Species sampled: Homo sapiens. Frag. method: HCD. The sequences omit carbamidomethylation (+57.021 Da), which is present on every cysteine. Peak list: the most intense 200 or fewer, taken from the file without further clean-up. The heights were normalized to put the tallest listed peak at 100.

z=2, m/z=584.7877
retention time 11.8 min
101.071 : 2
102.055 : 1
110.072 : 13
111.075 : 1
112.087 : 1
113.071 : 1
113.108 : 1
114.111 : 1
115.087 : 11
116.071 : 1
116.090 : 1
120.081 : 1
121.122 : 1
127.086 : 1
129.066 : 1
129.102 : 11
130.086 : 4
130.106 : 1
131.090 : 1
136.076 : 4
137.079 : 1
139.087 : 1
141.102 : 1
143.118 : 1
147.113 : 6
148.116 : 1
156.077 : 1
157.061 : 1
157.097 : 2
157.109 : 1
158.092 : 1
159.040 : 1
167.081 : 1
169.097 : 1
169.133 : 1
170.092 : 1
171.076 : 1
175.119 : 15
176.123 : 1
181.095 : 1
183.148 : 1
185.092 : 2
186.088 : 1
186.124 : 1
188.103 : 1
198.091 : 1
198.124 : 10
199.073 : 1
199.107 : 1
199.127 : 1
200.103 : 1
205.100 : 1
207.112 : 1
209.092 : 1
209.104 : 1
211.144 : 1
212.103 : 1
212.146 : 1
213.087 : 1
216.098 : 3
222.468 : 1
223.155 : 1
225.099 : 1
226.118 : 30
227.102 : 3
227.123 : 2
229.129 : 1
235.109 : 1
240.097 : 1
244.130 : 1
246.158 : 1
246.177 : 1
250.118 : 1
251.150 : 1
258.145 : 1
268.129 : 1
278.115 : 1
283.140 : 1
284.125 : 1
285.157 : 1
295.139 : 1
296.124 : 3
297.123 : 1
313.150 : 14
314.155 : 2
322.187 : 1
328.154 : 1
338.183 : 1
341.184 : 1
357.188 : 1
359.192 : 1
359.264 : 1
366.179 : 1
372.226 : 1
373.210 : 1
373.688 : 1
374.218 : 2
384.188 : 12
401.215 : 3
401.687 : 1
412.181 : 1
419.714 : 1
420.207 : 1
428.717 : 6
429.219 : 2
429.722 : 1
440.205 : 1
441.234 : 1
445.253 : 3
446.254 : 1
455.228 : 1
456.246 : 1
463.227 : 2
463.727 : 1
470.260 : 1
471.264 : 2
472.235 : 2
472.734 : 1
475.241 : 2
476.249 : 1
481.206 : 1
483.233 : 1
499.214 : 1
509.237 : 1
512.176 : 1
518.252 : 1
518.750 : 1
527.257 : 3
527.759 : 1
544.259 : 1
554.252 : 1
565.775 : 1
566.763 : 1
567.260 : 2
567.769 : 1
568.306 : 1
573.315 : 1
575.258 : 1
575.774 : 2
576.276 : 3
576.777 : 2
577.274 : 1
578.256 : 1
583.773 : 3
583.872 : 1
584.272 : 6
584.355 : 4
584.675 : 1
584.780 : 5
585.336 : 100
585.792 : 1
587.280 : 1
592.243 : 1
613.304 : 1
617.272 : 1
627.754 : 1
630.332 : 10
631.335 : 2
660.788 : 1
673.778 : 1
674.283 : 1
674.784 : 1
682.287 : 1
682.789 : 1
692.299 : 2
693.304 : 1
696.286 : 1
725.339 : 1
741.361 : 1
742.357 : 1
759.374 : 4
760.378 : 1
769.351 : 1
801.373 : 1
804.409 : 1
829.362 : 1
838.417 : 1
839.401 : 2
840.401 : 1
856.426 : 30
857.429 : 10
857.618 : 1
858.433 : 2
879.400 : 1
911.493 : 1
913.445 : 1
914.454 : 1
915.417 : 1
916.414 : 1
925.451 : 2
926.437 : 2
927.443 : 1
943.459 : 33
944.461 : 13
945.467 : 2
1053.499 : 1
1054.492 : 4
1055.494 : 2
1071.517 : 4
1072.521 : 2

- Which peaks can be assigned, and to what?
  - y1, 175.119
- y2, 246.158
- y3, 374.218
- y4, 445.253
- y5, 573.315
- y6, 630.332
- y7, 759.374
- y8, 856.426
- y8^2+, 428.717
- y9, 943.459
- y9^2+, 472.235
- y10, 1071.517
- b2, 226.118
- b3, 313.150
- y1-18, 157.109
- y1-17, 158.092
- y2-17, 229.129
- y3-17, 357.188
- y6-17, 613.304
- y7-18, 741.361
- y8-18, 838.417
- y8-17, 839.401
- y8-18^2+, 419.714
- y8-17^2+, 420.207
- y9-18, 925.451
- y9-17, 926.437
- y9-18^2+, 463.227
- y10-18, 1053.499
- y10-17, 1054.492
- y10-18^2+, 527.257
- b2-17, 209.092
- b3-18, 295.139
- b3-17, 296.124
- b6-18, 578.256
- a2, 198.124
- a3, 285.157
- prec-17^2+, 576.276
- internal SP-28, 157.097
- internal SP-18, 167.081
- internal SP, 185.092
- internal GQ, 186.088
- internal QS-28, 188.103
- internal PE-28, 199.107
- internal QA, 200.103
- internal QS, 216.098
- internal PE, 227.102
- internal PEG, 284.125
- internal PEGQ, 412.181
- imm. Q, 101.071
- imm. E, 102.055
- imm. R-17, 112.087
- y1 isotope, 176.123
- a2 isotope, 199.127
- b2 isotope, 227.123
- b3 isotope, 314.155
- y8^2+ isotope, 429.219
- y8^2+ 2nd isotope, 429.722
- y4 isotope, 446.254
- y9-18^2+ isotope, 463.727
- y9^2+ isotope, 472.734
- y10-18^2+ isotope, 527.759
- prec-17^2+ isotope, 576.777
- prec-17^2+ 2nd isotope, 577.274
- y6 isotope, 631.335
- y7 isotope, 760.378
- y8-17 isotope, 840.401
- y8 isotope, 857.429
- y8 2nd isotope, 858.433
- y9-17 isotope, 927.443
- y9 isotope, 944.461
- y9 2nd isotope, 945.467
- y10-17 isotope, 1055.494
- y10 isotope, 1072.521

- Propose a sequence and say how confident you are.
  1) PQSPEGQAQAR (secure)

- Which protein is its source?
  Paralemmin-3 (PALM3, A6NDB9), residues 70 to 80.